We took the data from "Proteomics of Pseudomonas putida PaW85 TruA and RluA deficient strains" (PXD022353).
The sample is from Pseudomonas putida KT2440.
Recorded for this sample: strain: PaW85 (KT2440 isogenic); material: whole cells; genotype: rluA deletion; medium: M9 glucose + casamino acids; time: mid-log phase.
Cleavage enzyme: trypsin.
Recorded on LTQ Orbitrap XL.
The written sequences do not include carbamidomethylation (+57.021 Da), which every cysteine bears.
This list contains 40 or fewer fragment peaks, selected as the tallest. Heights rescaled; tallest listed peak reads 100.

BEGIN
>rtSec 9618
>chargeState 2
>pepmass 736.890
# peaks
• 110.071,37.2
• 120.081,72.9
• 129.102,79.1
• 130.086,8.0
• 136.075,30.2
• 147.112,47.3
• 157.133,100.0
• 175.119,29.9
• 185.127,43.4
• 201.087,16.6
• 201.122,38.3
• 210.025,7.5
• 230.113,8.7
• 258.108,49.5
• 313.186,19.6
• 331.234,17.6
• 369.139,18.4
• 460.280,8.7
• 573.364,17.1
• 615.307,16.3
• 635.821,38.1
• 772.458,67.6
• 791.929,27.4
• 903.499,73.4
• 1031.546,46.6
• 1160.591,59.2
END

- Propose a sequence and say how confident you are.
  ALQEQMAQLEALK (99%)

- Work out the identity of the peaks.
  129.102 y1-H2O; 130.086 y1-NH3; 147.112 y1; 157.133 a2; 185.127 b2; 201.087 int. EA; 230.113 int. QE-CO; 258.108 int. QE; 313.186 b3; 331.234 y3; 460.280 y4; 573.364 y5; 635.821 y11-H2O++; 772.458 y7; 903.499 y8; 1031.546 y9; 1160.591 y10